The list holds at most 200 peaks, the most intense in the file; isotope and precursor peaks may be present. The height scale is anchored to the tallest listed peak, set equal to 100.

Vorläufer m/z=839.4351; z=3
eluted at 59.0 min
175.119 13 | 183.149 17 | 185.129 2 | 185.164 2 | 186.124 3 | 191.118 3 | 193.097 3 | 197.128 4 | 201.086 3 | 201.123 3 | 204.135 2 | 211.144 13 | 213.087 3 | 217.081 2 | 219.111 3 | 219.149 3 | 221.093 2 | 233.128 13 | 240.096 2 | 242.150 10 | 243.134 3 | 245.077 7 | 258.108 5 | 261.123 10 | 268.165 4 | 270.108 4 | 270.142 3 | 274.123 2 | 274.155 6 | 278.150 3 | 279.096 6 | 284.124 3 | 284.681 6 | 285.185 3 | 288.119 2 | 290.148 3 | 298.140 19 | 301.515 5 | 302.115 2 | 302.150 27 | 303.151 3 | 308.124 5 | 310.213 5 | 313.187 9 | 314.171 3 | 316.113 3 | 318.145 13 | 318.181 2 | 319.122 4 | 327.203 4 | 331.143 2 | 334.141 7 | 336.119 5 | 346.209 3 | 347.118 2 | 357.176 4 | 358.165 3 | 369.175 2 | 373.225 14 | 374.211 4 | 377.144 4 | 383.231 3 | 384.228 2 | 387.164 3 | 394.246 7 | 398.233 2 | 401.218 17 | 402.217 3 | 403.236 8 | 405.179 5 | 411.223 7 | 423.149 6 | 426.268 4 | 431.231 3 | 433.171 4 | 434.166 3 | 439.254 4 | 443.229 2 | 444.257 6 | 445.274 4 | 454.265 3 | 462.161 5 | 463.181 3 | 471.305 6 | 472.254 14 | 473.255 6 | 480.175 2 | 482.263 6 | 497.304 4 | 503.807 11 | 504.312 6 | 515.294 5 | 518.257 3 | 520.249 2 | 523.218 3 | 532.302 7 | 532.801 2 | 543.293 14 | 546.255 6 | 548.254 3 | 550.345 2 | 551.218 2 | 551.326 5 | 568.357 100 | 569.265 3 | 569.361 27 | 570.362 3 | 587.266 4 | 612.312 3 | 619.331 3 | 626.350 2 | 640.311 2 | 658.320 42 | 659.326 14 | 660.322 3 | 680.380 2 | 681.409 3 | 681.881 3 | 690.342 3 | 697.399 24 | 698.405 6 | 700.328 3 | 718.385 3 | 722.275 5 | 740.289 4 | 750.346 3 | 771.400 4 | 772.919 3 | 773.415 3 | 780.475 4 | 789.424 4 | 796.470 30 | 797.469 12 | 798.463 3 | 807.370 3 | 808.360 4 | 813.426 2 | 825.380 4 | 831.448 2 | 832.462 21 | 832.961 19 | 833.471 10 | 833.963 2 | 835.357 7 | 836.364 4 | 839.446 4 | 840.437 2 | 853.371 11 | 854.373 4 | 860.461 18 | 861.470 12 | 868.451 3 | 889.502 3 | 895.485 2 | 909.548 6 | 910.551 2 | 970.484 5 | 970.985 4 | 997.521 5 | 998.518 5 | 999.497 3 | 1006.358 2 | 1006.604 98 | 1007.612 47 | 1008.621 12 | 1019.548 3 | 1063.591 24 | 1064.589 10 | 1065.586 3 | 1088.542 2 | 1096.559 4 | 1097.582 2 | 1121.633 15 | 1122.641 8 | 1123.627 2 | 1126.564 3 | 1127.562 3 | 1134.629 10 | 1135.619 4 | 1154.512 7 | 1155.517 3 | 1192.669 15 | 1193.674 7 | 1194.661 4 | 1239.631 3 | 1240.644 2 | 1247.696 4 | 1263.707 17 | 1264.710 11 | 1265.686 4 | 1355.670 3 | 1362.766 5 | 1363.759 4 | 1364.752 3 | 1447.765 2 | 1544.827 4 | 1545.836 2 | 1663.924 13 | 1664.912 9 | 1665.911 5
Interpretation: SGYDGPYLPGFVAADPIVEPPAKR, near certain
Modifications: none; Chemical formula: C117H174N28O34; Monoisotopic mass: 2515.2747 Da; Explained intensity: 60%; Bonds covered: 16 of 23; Precursor neutral mass: 2515.283 Da; Stretches of unproven order: S1-Y3, P6-Y7, P9-F11, P21-K23
Fragment matches: 568.36 is y5, 1006.60 is y9, 1007.61 is y9 iso1, 796.47 is y7, 569.36 is y5 iso1, 302.15 is internal-PGF, 697.40 is y6, 832.46 is y16^2, 832.96 is y16^2 iso1, 183.15 is internal-LP-28, 1263.71 is y12, 401.22 is internal-PGFV, 1121.63 is y10, 1192.67 is y11, 472.25 is internal-PGFVA, 543.29 is internal-PGFVAA, 233.13 is internal-PY-28, 211.14 is internal-LP, 175.12 is y1, 318.15 is internal-GPY, 1663.92 is y16, 797.47 is y7 iso1, 1008.62 is y9 iso2, 853.37 is b8, 503.81 is y9^2, 1264.71 is y12 iso1, 242.15 is internal-VAA, 261.12 is internal-PY, 1122.64 is y10 iso1, 1154.51 is b11, 835.36 is b8-18, 394.25 is internal-PPAK, 1193.67 is y11 iso1, 909.55 is y8, 698.41 is y6 iso1, 471.31 is y4, 504.31 is y9^2 iso1, 473.26 is internal-PGFVA iso1, 279.10 is internal-YD, 423.15 is b4, 284.68 is y5^2, 722.28 is b7-18, 308.12 is b3, 336.12 is internal-GYD, 551.33 is y5-17, 1362.77 is y13, 258.11 is internal-AAD, 310.21 is internal-PIV, 462.16 is b5-18, 740.29 is b7, 357.18 is internal-VAAD, 836.36 is b8-18 iso1, 854.37 is b8 iso1, 439.25 is internal-PIVE, 825.38 is a8, 1363.76 is y13 iso1, 270.11 is internal-DGP, 433.17 is internal-YDGP, 268.17 is internal-LPG, 1155.52 is b11 iso1, 285.19 is y5^2 iso1, 284.12 is internal-ADP, 431.23 is internal-GPYL, 570.36 is y5 iso2, 213.09 is internal-DP, 303.15 is internal-PGF iso1, 1364.75 is y13 iso2, 193.10 is internal-GY-28, 221.09 is internal-GY, 910.55 is y8 iso1, 680.38 is y6-17, 480.18 is b5, 318.18 is internal-FVA

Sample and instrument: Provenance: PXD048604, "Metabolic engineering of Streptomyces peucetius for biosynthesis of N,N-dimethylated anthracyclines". Sample from Streptomyces peucetius subsp. caesius. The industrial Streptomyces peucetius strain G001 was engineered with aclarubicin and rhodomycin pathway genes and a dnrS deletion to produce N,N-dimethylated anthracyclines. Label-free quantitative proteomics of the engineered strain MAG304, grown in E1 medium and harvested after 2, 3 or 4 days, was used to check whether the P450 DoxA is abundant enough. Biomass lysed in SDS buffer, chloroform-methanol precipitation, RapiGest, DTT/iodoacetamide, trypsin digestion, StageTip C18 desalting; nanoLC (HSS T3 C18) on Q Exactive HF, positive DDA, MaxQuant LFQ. Cleaved with trypsin. Precursors were fragmented using HCD; instrument: Q Exactive HF.